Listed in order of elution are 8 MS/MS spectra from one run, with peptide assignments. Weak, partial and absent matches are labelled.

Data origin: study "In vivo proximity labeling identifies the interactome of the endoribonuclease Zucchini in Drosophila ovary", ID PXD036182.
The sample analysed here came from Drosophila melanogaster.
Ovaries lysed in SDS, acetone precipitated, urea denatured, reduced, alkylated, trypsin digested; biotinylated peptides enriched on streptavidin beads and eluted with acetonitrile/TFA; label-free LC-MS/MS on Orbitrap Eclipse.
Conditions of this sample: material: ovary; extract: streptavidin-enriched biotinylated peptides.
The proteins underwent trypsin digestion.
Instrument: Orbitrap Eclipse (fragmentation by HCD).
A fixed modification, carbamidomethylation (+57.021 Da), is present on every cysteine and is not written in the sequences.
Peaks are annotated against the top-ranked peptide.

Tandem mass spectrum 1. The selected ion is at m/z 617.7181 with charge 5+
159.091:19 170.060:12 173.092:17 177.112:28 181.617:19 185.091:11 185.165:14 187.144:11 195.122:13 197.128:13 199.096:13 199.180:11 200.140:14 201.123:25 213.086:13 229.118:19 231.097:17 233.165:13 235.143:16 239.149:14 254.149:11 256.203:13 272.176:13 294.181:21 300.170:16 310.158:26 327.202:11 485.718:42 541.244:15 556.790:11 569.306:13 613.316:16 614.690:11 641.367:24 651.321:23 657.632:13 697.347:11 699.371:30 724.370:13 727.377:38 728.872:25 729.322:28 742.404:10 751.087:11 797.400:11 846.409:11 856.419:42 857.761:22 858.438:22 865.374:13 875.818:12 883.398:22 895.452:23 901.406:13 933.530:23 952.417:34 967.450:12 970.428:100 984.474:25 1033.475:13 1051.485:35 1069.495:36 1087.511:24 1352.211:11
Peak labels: y2 at 294.181, y5 at 569.306, y7 at 727.377, y8 at 856.419, y9 at 984.474, y10^2+ at 556.790, y13^2+ at 699.371, y17^3+ at 651.321, y22^3+ at 857.761, y23^3+ at 895.452, b2 at 173.092, b23^3+ at 858.438, y9-17 at 967.450, W immonium at 159.091
Possible peptides:
1. ATEVIYKNTLHCWATIAKQEGTGAFFK [90%]

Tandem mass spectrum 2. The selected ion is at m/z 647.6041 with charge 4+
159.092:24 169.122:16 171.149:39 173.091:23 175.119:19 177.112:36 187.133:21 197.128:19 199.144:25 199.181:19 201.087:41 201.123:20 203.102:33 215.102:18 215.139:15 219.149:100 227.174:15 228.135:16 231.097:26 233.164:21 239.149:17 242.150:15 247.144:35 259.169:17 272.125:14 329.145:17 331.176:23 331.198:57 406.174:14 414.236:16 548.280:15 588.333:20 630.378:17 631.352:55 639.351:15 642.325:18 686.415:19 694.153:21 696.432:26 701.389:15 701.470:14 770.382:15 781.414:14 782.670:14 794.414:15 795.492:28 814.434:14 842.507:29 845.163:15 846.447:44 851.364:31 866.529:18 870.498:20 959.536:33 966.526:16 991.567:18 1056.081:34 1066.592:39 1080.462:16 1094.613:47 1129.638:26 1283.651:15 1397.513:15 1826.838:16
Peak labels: y3 at 331.198, y6 at 686.415, y7 at 846.447, y8 at 959.536, y10 at 1129.638, y15^2+ at 870.498, y17^2+ at 991.567, y18^2+ at 1056.081, b2 at 247.144, b21^3+ at 814.434, a2 at 219.149
Possible peptides:
1. FVTEEELNQRLVAVLCNLKPSK [90%]

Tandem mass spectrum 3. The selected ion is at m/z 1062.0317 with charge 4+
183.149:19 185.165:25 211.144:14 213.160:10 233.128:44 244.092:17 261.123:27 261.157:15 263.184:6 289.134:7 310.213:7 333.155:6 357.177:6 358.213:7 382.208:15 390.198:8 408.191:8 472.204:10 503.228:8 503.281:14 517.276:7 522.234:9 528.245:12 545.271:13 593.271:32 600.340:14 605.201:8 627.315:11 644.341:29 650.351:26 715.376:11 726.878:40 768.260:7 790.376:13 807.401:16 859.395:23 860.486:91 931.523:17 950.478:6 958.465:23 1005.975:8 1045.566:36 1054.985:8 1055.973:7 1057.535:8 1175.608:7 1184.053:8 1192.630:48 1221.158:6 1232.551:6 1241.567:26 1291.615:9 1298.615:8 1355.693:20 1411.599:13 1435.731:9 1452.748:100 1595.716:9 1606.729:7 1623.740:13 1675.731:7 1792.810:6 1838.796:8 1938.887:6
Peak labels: y2 at 261.157, y3 at 390.198, y4 at 503.281, y5 at 650.351, y7 at 860.486, y8 at 931.523, y9 at 1045.566, y10 at 1192.630, y11 at 1355.693, y12 at 1452.748, y12^2+ at 726.878, b2 at 213.160, b3 at 310.213, b14 at 1623.740, y10-17 at 1175.608, y12-17 at 1435.731, b14-17 at 1606.729, a2 at 185.165, parent-18^4+ at 1057.535, internal IP-28 at 183.149, internal IP at 211.144, internal PY-28 at 233.128, internal QD at 244.092, internal PY at 261.123, internal CK at 289.134, internal FNA at 333.155, internal DIQ at 357.177, internal PIF at 358.213, internal PLGN at 382.208, internal PYF at 408.191, internal DIQD at 472.204, internal CKVD at 503.228, internal PYFN at 522.234, internal PLGNY at 545.271, internal PYFNA at 593.271, internal PIFLE at 600.340, internal PLGNYV at 644.341
Possible peptides:
1. VIPLGNYVYSCQNDLVCKVDIQDVPYFNAPIFLENK [90%]

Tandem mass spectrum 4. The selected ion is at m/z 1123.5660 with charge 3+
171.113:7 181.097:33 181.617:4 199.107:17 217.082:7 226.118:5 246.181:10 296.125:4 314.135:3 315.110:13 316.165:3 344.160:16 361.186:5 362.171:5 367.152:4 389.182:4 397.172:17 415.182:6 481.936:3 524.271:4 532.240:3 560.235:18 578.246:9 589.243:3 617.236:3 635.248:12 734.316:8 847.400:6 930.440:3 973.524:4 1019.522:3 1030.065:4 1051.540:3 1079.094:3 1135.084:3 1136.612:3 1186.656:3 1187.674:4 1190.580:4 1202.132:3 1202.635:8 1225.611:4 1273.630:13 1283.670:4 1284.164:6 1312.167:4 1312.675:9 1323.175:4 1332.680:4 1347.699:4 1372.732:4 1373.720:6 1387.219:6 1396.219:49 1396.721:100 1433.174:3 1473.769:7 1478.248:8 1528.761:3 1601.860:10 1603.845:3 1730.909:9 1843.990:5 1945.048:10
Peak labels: y2 at 246.181, y4 at 524.271, y9 at 1186.656, y11 at 1372.732, y12 at 1473.769, y13 at 1601.860, y14 at 1730.909, y15 at 1843.990, y16 at 1945.048, y18^2+ at 1079.094, y19^2+ at 1136.612, y20^2+ at 1202.132, y21^2+ at 1283.670, y22^2+ at 1312.167, y23^2+ at 1347.699, y24^2+ at 1396.219, y27^3+ at 1051.540, b2 at 217.082, b3 at 314.135, b4 at 415.182, b5 at 578.246, y24-18^2+ at 1387.219, b3-18 at 296.125, b4-18 at 397.172, b5-18 at 560.235, internal PAG at 226.118, internal PTY-18 at 344.160, internal PTY at 362.171, internal YPAG at 389.182, internal PAGYMD at 635.248, y20^2+ iso1 at 1202.635, y21^2+ iso1 at 1284.164, y22^2+ iso1 at 1312.675, y24^2+ iso1 at 1396.721
Possible peptides:
1. TDPTYPAGYMDVITLEKTGEFFRLVYDVK [99%]

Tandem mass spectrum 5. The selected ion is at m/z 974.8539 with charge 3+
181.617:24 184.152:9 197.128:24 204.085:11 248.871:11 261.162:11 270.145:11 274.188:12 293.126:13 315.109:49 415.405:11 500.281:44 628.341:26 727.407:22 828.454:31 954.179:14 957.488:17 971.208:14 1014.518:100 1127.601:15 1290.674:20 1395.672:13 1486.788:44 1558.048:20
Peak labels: y2 at 274.188, y4 at 500.281, y5 at 628.341, y6 at 727.407, y7 at 828.454, y8 at 957.488, y9 at 1014.518, y10 at 1127.601, y11 at 1290.674, y13 at 1486.788, b2 at 261.162, internal PV at 197.128
Possible peptides:
1. FLAGFCVGIASLSLPVYLGETVQPEVR [90%]

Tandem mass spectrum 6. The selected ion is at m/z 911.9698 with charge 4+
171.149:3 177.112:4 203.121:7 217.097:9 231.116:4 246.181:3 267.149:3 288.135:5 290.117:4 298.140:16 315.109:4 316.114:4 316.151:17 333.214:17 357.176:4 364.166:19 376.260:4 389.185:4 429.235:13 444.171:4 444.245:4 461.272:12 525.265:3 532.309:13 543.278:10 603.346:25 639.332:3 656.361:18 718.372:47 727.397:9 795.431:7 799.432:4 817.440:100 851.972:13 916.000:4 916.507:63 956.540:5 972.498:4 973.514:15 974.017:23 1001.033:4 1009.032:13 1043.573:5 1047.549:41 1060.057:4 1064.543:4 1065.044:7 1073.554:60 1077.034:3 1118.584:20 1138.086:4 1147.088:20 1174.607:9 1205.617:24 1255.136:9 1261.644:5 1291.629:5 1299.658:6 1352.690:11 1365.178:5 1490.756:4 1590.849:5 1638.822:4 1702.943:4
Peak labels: y2 at 246.181, y3 at 333.214, y4 at 461.272, y5 at 532.309, y6 at 603.346, y7 at 718.372, y8 at 817.440, y9 at 916.507, y10 at 1047.549, y11 at 1118.584, y12 at 1205.617, y13 at 1352.690, b3 at 316.151, b4 at 429.235, b5 at 543.278, b6 at 656.361, b7 at 727.397, b9 at 956.540, b10 at 1043.573, b11 at 1174.607, b12 at 1261.644, b15^2+ at 795.431, b16 at 1702.943, b16^2+ at 851.972, b18^2+ at 916.000, b19^2+ at 973.514, b20^2+ at 1009.032, b21^2+ at 1073.554, b22^2+ at 1147.088, b25^2+ at 1299.658, b26^2+ at 1365.178, y4-17 at 444.245, y8-18 at 799.432, b3-18 at 298.140, b5-18 at 525.265, b6-17 at 639.332, b21-18^2+ at 1064.543, b21-17^2+ at 1065.044, b22-18^2+ at 1138.086, b24-18^2+ at 1255.136, internal MV-28 at 203.121, internal MV at 231.116, internal SAM at 290.117, internal DAE at 316.114, internal IGAD at 357.176, internal SAMV at 389.185, b19^2+ iso1 at 974.017
Possible peptides:
1. DSLINIAKTSMSSKIIGADAEFFSAMVVDAAQSVK [99%]

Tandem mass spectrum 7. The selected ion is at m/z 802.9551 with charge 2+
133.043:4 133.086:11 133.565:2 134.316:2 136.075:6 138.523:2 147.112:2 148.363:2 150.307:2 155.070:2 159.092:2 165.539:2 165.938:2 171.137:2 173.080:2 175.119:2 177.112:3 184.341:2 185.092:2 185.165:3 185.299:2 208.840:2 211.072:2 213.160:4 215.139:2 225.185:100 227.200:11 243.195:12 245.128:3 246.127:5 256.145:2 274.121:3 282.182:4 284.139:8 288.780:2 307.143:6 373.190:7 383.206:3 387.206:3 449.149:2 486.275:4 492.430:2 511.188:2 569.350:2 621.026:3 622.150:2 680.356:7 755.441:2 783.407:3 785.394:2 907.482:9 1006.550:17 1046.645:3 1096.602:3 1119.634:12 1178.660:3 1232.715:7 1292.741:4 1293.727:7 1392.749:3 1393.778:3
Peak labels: y1 at 175.119, y6 at 680.356, y8 at 907.482, y9 at 1006.550, y10 at 1119.634, y11 at 1232.715, y12 at 1392.749, b2 at 213.160, b3 at 373.190, b4 at 486.275, a2 at 185.165, internal LCI at 387.206, C(cam) immonium at 133.043
Possible peptides:
1. VLCILVNIFGGIMR [99%]

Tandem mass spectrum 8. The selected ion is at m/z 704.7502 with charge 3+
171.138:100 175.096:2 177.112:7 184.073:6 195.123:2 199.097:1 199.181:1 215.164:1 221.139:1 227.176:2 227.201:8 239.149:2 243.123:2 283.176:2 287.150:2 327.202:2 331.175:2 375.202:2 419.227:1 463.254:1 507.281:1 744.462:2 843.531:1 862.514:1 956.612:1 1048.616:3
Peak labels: y7 at 744.462, y8 at 843.531, y9 at 956.612, b2 at 227.176, a2 at 199.181
Possible peptides:
1. LLTPIESALAM[Oxidation]LVNLASVLK [60%]
2. anything else [40%]